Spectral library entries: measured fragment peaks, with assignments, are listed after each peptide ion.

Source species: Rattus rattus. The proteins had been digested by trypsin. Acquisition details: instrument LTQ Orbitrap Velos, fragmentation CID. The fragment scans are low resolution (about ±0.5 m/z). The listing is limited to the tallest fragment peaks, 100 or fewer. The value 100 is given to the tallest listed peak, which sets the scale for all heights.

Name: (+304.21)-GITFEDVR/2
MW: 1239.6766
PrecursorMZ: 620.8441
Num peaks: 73
175.17 2 y1
201.24 3
215.24 1
219.22 2
239.19 1
256.27 1
257.29 4 y2-NH3
274.26 76 y2
275.26 9
305.31 2
362.32 7 b1
389.30 3 y3
396.51 1
447.38 4 a2
451.40 4
470.91 2
471.59 1
475.34 7 b2
517.54 1
532.22 2
533.33 2
544.56 3
558.32 2 b3-H2O
576.48 3 b3
577.52 1 b3 M+1
585.77 1
659.69 4
660.54 2
662.49 3
663.47 1
665.43 2 y5
705.69 3
715.10 2
723.79 6
724.63 7
725.82 4
748.51 1
753.47 1
754.47 2
766.45 8 y6
767.48 3 y6 M+1
780.77 2
791.61 1
821.34 2
822.47 2
852.52 6 b5
853.65 1 b5 M+1
879.56 3 y7
880.52 2 y7 M+1
919.65 4
920.58 2
923.67 1
936.55 26
937.63 10
949.52 1
966.60 7
967.56 100 b6
968.55 40 b6 M+1
1018.53 1
1020.64 2
1022.53 3
1023.62 1
1032.68 1
1066.62 2 b7
1076.68 1
1080.60 1
1092.71 1
1094.58 2
1095.66 1
1096.62 2
1097.59 1
1098.62 3
1099.59 2
Match confidence: 0.99

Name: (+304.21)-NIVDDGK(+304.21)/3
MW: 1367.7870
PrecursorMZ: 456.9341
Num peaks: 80
141.17 1
143.14 1
145.18 1
186.11 1
201.18 3
203.24 2
215.13 6
219.22 4
221.24 2
223.21 1
226.27 2
231.12 3
252.73 2
254.73 4 y2 2+
266.69 7
288.08 3
293.73 2
302.37 2
303.38 3
305.32 5
312.36 7 y3 2+
316.38 55 b3 2+
328.32 2
330.25 5
351.91 2
360.84 9 y4-H2O 2+
369.84 22 y4 2+
373.75 4 b4 2+
374.39 2
387.31 1
388.38 1
401.40 1
410.24 4 y5-H2O 2+
410.94 1
418.57 2
419.37 29 y5 2+ or b1
420.35 3
421.28 1
422.59 1
425.46 1
431.22 3 b5 2+
466.99 2
475.88 2
507.37 1
508.36 26 y2
509.38 4 y2 M+1
515.01 1
523.71 2
524.38 1
531.48 4
532.36 100 b2
533.30 21 b2 M+1
550.39 1
557.21 3
558.10 1
566.03 1
567.08 2
573.99 2
575.02 3
575.99 8
605.42 2
614.50 1
623.40 15 y3
624.37 3 y3 M+1
630.49 1
631.45 24 b3
632.42 6 b3 M+1
699.39 2
702.46 2
719.70 1
720.45 17 y4-H2O
721.43 4
738.40 62 y4
739.41 15 y4 M+1
746.50 7 b4
747.47 2 b4 M+1
819.50 2
837.54 1
861.52 2
935.49 1
Match confidence: 0.99

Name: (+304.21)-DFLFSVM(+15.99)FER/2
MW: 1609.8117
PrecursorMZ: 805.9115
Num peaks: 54
419.33 1
420.35 12 b1
421.33 1 b1 M+1
451.36 2
534.31 1
539.33 2
565.37 1
566.51 1
567.36 4 b2
652.52 2
679.76 1
680.52 5 b3
681.49 1 b3 M+1
694.52 1
720.45 4
721.46 1
765.22 4
770.44 1
774.19 100
775.03 3
827.60 2 b4
849.74 2
850.56 2
867.52 4
868.51 1
914.53 1
931.46 4 y7
932.58 2 y7 M+1
937.22 2
949.82 1
957.19 1
980.60 2
985.63 1
995.52 2
996.60 2
1001.42 1
1002.15 1
1010.35 1
1044.58 2 y8
1045.87 4
1046.69 2
1096.71 1
1127.65 9
1128.66 5
1191.66 6 y9
1192.63 4 y9 M+1
1242.64 8
1243.63 5
1306.61 5
1307.62 3
1328.63 1
1372.64 1
1402.69 1
1436.67 1
Match confidence: 0.99

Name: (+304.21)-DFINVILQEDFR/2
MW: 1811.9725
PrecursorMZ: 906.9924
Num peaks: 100
305.29 7 y2-NH3
322.29 100 y2
323.27 11
419.32 8 y3-H2O
420.33 84 b1
421.38 9 b1 M+1
437.36 7 y3
468.32 7
539.36 18 a2
566.34 9 y4
567.35 40 b2
568.44 7 b2 M+1
651.97 8
652.57 12 a3
653.48 4
662.42 5 b3-H2O
676.40 5 y5-H2O
677.43 8 y5-NH3
679.74 5
680.50 34 b3
681.48 10 b3 M+1
694.41 15 y5
695.52 5 y5 M+1
696.50 11
697.57 4
763.64 16
764.61 10
766.51 4 a4
778.63 4
793.58 16
794.58 55 b4
795.57 15 b4 M+1
807.51 43 y6
808.53 14 y6 M+1
820.83 4
849.67 5
865.65 15 a5
866.64 5
875.71 5 b5-H2O
876.69 4
878.65 11
879.67 6
920.61 36 y7
921.62 14 y7 M+1
939.68 5
976.86 7
977.72 5
978.72 4
988.84 6
989.69 4
997.76 5
1005.61 4
1006.69 50 b6
1007.68 19 b6 M+1
1019.64 23 y8
1020.73 9 y8 M+1
1026.94 5
1048.65 13
1049.65 10
1050.70 5
1116.68 8 y9-NH3
1117.68 4 y9-NH3 M+1
1119.79 21 b7
1120.77 10 b7 M+1
1133.69 66 y9
1134.68 29 y9 M+1
1141.04 5
1197.48 10
1246.74 28 y10
1247.74 28
1248.77 9
1376.82 12 b9
1377.77 6 b9 M+1
1393.78 79 y11
1394.80 55 y11 M+1
1395.73 6
1473.83 6 b10-H2O
1474.80 7 b10-NH3
1490.74 5
1491.81 60 b10
1492.81 50 b10 M+1
1508.84 73
1509.81 54
1510.71 6
1590.81 4
1592.82 6
1593.92 4
1594.78 11
1595.80 9
1650.81 4
1652.87 4
1664.83 4
1666.85 9
1667.90 6
1668.86 9
1669.86 8
1670.86 11
1671.93 7
1672.96 5
1673.97 5
Match confidence: 0.99